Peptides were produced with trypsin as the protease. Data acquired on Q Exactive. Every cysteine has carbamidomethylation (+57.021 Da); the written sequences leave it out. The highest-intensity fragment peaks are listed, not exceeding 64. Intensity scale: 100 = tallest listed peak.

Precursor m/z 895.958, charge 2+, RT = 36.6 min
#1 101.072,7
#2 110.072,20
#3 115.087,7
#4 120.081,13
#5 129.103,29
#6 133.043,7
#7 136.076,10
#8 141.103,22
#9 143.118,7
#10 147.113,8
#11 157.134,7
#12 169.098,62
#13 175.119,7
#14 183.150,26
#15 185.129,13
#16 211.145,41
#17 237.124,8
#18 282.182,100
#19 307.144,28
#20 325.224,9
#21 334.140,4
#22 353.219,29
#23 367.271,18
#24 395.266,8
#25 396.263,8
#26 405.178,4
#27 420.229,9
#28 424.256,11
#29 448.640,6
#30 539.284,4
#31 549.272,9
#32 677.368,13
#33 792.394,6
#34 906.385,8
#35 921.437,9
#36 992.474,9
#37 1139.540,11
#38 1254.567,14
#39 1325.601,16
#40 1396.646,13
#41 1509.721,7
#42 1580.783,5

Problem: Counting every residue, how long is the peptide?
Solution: Residues: 16.

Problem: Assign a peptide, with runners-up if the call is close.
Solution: LPALAADFAEDKEICK
Confidence: very high
Could also be: none

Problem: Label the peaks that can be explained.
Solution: 147.113 y1, 307.144 y2, 420.229 y3, 549.272 y4, 677.368 y5, 792.394 y6, 921.437 y7, 992.474 y8, 1139.540 y9, 1254.567 y10, 1325.601 y11, 1396.646 y12, 1509.721 y13, 211.145 b2, 282.182 b3, 395.266 b4, 129.103 y1-H2O, 183.150 a2, 367.271 a4, 141.103 int(PA-CO), 157.134 int(AL-CO), 169.098 int(PA), 185.129 int(AL), 334.140 int(ADF), 353.219 int(PALA), 405.178 int(AADF), 424.256 int(PALAA), 539.284 int(PALAAD), 120.081 imm F, 133.043 imm C(cam)